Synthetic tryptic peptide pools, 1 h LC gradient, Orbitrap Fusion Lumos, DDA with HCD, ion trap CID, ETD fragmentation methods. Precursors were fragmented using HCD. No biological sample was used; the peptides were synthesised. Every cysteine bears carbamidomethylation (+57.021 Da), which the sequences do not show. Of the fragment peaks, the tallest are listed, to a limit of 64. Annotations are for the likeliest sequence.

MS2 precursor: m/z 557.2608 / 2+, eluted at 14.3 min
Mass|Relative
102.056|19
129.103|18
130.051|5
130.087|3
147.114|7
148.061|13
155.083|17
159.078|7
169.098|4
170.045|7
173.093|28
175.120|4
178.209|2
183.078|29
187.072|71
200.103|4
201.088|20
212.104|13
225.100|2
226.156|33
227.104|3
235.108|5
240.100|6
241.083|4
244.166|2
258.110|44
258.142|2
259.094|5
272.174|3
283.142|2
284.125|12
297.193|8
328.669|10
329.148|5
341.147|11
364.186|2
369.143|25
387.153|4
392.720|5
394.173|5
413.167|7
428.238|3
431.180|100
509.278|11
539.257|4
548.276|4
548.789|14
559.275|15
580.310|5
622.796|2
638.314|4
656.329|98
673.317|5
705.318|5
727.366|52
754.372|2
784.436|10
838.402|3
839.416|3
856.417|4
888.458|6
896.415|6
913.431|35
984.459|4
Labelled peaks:
148.06: y1
431.18: y4
559.28: y5
656.33: y6
328.67: y6++
727.37: y7
364.19: y7++
856.42: y8
913.43: y9
201.09: b2
258.11: b3
387.15: b4
130.05: y1-H2O
259.09: y2-H2O
413.17: y4-H2O
638.31: y6-H2O
838.40: y8-H2O
183.08: b2-H2O
240.10: b3-H2O
369.14: b4-H2O
102.06: a1
173.09: a2
155.08: PG internal
159.08: GE-CO internal
169.10: AP internal
187.07: GE internal
226.16: PK internal
284.13: PGE internal
297.19: APK internal
329.15: AGEA internal
509.28: PKPGE internal
839.42: y8-H2O iso1
Proposed peptide: EAGEAPKPGEE [99%]
PTMs: none; Chemical formula: C46H72N12O20; Calculated monoisotopic mass: 1112.4986 Da; Precursor mass error: +7.6 ppm; Matched intensity: 80%; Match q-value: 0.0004; Residues whose order the peaks leave open: E1-A2, P8-E10